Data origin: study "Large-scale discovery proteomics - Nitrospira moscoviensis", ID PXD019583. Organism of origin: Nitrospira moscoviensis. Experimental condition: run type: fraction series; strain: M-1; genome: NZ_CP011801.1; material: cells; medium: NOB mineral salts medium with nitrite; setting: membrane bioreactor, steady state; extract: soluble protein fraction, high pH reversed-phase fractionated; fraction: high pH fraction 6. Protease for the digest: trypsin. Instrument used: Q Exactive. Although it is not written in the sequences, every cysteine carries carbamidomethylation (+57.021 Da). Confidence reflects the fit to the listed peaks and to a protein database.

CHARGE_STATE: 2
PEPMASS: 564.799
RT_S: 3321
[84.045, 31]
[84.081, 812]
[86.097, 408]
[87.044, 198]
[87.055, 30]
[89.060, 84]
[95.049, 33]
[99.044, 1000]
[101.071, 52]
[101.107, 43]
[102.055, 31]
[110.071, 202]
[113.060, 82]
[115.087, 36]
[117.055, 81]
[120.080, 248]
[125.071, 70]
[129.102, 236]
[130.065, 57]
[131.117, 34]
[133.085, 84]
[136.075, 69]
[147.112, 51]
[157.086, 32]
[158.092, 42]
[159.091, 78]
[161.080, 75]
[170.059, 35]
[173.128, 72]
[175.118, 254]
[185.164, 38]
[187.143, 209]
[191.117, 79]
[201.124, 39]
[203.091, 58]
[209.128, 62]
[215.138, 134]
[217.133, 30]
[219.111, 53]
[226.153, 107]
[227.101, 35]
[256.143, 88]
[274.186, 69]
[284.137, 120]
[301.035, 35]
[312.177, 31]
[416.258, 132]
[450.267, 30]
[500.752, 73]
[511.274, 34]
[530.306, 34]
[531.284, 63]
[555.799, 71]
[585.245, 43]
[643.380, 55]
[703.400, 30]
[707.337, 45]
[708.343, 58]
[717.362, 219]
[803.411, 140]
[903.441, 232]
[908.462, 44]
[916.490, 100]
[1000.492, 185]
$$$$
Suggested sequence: KPWWDQIR (almost certain, 99%)
PTMs: none
Theoretical neutral mass: 1127.5876 Da
Bonds covered: 6 of 7
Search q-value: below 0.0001
Protein: Acetolactate synthase (ilvI, A0A0K2G8J7)
Protein positions: 345-352
Residues the ladder does not order: Q6-I7
Identified fragments:
m/z 84.045: immonium Q-NH3
m/z 84.081: immonium K-NH3
m/z 86.097: immonium L/I
m/z 101.071: immonium Q
m/z 101.107: a1
m/z 158.092: y1-NH3
m/z 159.091: immonium W
m/z 175.118: y1
m/z 209.128: b2-NH3
m/z 226.153: b2
m/z 416.258: y3
m/z 500.752: y7 2+
m/z 531.284: y4
m/z 585.245: int. PWWD
m/z 717.362: y5
m/z 903.441: y6
m/z 1000.492: y7